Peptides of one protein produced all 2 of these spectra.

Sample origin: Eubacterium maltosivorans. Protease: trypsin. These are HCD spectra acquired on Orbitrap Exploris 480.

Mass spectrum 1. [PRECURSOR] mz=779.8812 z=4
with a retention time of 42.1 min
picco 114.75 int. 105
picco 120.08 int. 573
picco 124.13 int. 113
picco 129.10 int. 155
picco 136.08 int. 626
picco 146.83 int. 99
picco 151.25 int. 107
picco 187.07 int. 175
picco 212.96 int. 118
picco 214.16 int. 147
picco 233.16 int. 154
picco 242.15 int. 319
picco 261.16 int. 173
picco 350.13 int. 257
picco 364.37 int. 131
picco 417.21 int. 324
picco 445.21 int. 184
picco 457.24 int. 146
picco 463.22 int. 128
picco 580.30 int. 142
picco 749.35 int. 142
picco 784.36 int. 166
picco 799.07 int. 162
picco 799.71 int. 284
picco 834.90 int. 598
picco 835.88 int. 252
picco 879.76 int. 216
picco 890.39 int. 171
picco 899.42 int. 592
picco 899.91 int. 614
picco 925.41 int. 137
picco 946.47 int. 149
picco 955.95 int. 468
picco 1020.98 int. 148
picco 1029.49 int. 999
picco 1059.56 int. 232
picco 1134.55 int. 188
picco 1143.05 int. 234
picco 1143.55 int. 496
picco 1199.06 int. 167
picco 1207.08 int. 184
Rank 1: EGYIQIQNIFLETAANEKEHAEMFYK
Certainty: almost certain
Could also be: none
Peak identities:
ion	m/z
imm. F	120.08
y1-H2O	129.10
imm. Y	136.08
b2	187.07
internal IQ-CO	214.16
internal IF-CO	233.16
internal IQ	242.15
internal IF	261.16
b3	350.13
b4-H2O	445.21
y3	457.24
b4	463.22
y13²⁺	784.36
y14²⁺	834.90
y15-H2O²⁺	890.39
y15²⁺	899.42
y7	925.41
b8	946.47
y16²⁺	955.95
y17-NH3²⁺	1020.98
y17²⁺	1029.49
b9	1059.56
y19-NH3²⁺	1134.55
y19²⁺	1143.05
y19²⁺+i	1143.55
y20²⁺	1207.08

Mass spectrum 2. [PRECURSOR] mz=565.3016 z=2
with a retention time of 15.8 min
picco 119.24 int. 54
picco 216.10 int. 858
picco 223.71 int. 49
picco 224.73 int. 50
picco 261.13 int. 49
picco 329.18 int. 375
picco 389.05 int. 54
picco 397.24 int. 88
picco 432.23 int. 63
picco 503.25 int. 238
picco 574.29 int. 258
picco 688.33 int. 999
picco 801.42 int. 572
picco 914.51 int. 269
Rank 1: TNLINAAAGER
Certainty: almost certain
Could also be: none
Peak identities:
ion	m/z
b2	216.10
b3	329.18
y5	503.25
y6	574.29
y7	688.33
y8	801.42
y9	914.51

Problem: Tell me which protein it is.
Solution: Rubrerythrin family protein (CPZ25_011190, A0A4P9C8N2).

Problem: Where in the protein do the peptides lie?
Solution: EGYIQIQNIFLETAANEKEHAEMFYK (37-62), TNLINAAAGER (93-103).

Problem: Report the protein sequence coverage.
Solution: Residue count: 37 covered of 199 total (19%).